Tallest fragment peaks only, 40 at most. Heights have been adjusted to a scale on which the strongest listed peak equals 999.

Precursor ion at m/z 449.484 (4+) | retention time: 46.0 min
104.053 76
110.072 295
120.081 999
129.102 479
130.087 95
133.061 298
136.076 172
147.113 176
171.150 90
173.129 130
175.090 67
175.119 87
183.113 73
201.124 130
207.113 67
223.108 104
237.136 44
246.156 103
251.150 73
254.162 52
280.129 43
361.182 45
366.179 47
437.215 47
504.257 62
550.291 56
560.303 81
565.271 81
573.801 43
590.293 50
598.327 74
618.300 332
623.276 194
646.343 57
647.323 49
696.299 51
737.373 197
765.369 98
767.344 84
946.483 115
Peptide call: FSDLHHLEGAKADQVK - possible, 60%
Assignments: 110.072 [imm(H)] | 120.081 [imm(F)] | 129.102 [y1-H2O] | 130.087 [y1-NH3] | 147.113 [y1] | 207.113 [a2] | 366.179 [DLH internal] | 437.215 [HLEG internal] | 560.303 [y5] | 598.327 [y11^2] | 618.300 [b11^2]

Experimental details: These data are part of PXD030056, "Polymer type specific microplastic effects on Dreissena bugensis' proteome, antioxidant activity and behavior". Taxonomy: Dreissena rostriformis bugensis. Conditions of this sample: material: digestive gland. The enzyme used for digestion was trypsin. The mass spectrometer used for acquisition was Q Exactive HF-X.